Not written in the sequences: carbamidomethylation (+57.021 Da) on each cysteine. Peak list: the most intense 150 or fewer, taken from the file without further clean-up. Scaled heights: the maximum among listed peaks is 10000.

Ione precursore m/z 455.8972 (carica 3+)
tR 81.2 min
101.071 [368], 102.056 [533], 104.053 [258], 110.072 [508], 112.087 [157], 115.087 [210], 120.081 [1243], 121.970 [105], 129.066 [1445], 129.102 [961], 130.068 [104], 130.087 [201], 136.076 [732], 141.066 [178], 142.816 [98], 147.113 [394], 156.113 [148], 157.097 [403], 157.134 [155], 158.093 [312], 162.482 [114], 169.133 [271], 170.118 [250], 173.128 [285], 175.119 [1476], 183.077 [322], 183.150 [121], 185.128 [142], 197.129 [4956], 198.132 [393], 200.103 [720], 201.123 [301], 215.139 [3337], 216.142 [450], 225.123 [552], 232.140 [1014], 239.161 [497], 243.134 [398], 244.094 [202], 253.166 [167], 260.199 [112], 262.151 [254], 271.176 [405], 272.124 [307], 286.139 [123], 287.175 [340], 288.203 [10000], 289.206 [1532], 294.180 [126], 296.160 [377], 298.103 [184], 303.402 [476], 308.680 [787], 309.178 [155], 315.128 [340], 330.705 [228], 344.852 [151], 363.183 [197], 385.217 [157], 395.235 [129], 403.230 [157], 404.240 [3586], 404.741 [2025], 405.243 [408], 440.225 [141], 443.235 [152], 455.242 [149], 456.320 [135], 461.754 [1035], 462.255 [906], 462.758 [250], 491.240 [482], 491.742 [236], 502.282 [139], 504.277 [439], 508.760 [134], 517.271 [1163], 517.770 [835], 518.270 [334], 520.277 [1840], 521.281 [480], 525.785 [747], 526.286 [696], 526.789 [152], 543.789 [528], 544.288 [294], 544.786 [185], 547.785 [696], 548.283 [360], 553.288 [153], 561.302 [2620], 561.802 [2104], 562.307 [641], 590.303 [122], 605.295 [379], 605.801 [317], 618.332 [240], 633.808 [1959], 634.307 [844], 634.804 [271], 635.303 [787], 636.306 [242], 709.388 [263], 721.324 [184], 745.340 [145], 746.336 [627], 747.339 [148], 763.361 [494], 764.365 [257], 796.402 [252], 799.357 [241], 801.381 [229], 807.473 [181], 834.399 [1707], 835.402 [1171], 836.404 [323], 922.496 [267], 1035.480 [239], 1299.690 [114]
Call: VGDLYSDLRDGR
Confidence in the match: 99%
PTMs: none | Calculated mass: 1364.6684 Da | Explained intensity: 16% | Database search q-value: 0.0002 | From protein: Spectrin beta chain, non-erythrocytic 2 (SPTBN2, O15020)
Peak assignments:
175.119: y1
232.140: y2
308.680: y5++
491.240: y8++
547.785: y9++
605.295: y10++
633.808: y11++
157.097: b2
272.124: b3
158.093: y1-NH3
243.134: y4-H2O++
801.381: y7-NH3
129.102: a2
112.087: imm. R-NH3
136.076: imm. Y
309.178: y5++ isotope
491.742: y8++ isotope
548.283: y9++ isotope
605.801: y10++ isotope
634.307: y11++ isotope
634.804: y11++ 2nd isotope

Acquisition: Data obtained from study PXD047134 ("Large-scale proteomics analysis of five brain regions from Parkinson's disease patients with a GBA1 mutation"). The sample comes from Homo sapiens. The protease here was trypsin. MS2 spectra: HCD, acquired on Q Exactive HF.